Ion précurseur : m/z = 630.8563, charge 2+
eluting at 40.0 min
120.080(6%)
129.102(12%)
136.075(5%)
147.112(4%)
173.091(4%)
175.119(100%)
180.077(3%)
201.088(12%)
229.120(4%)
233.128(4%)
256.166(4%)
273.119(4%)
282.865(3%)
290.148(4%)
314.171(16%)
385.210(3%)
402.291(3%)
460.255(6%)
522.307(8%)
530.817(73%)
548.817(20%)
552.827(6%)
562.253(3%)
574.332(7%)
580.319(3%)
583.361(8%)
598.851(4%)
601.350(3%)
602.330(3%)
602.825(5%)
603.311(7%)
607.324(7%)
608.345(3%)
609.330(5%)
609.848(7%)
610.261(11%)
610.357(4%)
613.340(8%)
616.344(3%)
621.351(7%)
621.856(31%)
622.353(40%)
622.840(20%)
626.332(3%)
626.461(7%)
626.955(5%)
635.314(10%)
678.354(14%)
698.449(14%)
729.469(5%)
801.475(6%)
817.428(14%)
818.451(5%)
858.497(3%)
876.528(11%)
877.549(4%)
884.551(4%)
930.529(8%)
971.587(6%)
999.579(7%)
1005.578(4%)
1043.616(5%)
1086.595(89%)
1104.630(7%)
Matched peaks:
175.12,y1
290.15,y2
460.26,y4
607.32,y5
678.35,y6
530.82,y9++
201.09,b2
314.17,b3
583.36,b5
801.48,b7
858.50,b8
1086.60,b10
273.12,y2-NH3
817.43,y7-NH3
930.53,y8-NH3
1043.62,y9-NH3
522.31,y9-NH3++
173.09,a2
621.86,p-H2O++
622.35,p-NH3++
229.12,int(LD)
120.08,immonium F
ID: AELIRAFGLDR
Reliability: very high, 99%
Could also be: none close
Formula: C56H93N17O16; Monoisotopic mass: 1259.6986 Da; Mass error: -0.5 ppm; Explained intensity: 64%; Bonds covered: 8 of 10; Neutral mass: 1259.698 Da; Order not shown by the fragments: A1-E2, I4-R5

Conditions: The sample: run type: standard. The peptide ions were fragmented by HCD. These are synthetic peptides, not a digest.